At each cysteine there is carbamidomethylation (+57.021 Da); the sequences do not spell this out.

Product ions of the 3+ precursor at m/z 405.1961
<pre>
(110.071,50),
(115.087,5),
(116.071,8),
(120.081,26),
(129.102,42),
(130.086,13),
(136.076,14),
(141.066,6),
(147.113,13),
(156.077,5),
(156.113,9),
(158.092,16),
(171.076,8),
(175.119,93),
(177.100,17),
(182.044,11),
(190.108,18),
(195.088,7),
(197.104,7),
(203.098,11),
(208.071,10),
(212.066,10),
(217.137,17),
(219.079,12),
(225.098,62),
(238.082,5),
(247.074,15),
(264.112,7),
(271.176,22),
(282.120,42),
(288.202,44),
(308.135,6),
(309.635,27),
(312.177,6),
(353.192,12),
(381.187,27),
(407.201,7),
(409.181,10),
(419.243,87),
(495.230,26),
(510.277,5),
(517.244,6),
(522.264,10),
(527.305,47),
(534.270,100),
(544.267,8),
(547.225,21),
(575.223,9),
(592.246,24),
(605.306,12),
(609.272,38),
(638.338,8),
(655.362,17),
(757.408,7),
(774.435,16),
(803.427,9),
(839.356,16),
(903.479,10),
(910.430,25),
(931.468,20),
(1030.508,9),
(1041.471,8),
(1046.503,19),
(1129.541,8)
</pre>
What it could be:
- SHGVNNADMIR (prob. 99%)
PTMs: none | Mass error: -0.4 ppm | Intensity explained: 55% | Backbone bonds with an ion: 9 of 10 | Observed mass: 1212.566 Da | Residues whose order the peaks leave open: S1-H2
Identified fragments:
| m/z | ion |
|---|---|
| 175.12 | y1 |
| 288.20 | y2 |
| 419.24 | y3 |
| 534.27 | y4 |
| 605.31 | y5 |
| 225.10 | b2 |
| 282.12 | b3 |
| 381.19 | b4 |
| 495.23 | b5 |
| 609.27 | b6 |
| 158.09 | y1-NH3 |
| 271.18 | y2-NH3 |
| 517.24 | y4-NH3 |
| 264.11 | b3-H2O |
| 592.25 | b6-NH3 |
| 197.10 | a2 |
| 353.19 | a4 |
| 195.09 | internal HG |
| 219.08 | internal DM-CO |
| 247.07 | internal DM |
| 110.07 | immonium H |

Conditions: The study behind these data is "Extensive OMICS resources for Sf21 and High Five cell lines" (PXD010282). Organisms in this study: Spodoptera frugiperda and Trichoplusia ni. The sample: strain: Sf21; material: cells; extract: tryptic peptides, high pH reversed-phase prefractionated; method: MaxQuant Andromeda peak list, HCD FTMS. Proteins were digested with trypsin. Charge deconvolution was applied to those fragments whose charge was readable.